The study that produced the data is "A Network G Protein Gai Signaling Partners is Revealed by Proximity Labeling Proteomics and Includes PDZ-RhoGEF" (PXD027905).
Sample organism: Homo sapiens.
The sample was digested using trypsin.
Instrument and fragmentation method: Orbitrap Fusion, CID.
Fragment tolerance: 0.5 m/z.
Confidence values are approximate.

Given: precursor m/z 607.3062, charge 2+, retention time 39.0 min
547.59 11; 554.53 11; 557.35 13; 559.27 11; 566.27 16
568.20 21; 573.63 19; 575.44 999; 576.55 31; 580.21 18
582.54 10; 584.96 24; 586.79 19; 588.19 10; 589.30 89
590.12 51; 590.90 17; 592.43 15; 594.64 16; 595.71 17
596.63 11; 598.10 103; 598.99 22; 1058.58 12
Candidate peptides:
1. [TMT6plex]-SSSM[Oxidation]SVTGGR (uncertain)
Observed mass: 1212.598 Da
Ion assignments: prec-H2O++ 598.10